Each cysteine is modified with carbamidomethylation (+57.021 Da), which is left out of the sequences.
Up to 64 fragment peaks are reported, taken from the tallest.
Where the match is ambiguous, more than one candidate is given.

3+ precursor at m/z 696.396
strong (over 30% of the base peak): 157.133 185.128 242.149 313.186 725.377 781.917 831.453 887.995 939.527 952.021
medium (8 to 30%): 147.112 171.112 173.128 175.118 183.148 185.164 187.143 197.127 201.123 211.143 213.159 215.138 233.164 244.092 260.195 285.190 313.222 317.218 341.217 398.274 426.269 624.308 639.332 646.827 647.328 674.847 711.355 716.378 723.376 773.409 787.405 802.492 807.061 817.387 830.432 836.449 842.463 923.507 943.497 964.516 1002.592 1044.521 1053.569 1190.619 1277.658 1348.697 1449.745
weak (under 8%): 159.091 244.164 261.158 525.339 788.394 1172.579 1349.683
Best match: ALGALVITASHNPPEWLGLK, 0.90
Modifications: none
Formula: C97H155N25O26
Calculated mass: 2086.1575 Da
Matched intensity: 76%
Bonds covered: 15 of 19
Neutral mass: 2086.166 Da
Residues the ladder does not order: A1-L2, P14-L17
Interpreted peaks:
147.112: y1+
157.133: a2+
159.091: W immonium
171.112: int(LG)
185.128: b2+
185.164: int(LV-CO)
187.143: int(IT-CO)
197.127: int(IT-H2O)
213.159: int(LV)
215.138: int(IT)
242.149: b3+
260.195: y2+
285.190: a4+
313.186: b4+
317.218: y3+
341.217: int(GALV)
398.274: a5+
426.269: b5+
525.339: b6+
639.332: y11++
674.847: y12++
716.378: y13-H2O++
725.377: y13++
773.409: y14-NH3++
781.917: y14++
831.453: y15++
842.463: y7+
887.995: y16++
923.507: y17++
939.527: y8+
943.497: y18-NH3++
952.021: y18++
1053.569: y9+
1190.619: y10+
1277.658: y11+
1348.697: y12+
1449.745: y13+

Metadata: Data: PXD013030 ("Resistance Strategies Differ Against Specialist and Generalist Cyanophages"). Sample details: organism: Synechococcus; treatment: cyanophage infection. The proteins had been digested by trypsin. Peptides were fragmented with HCD and the spectra were recorded on Q Exactive.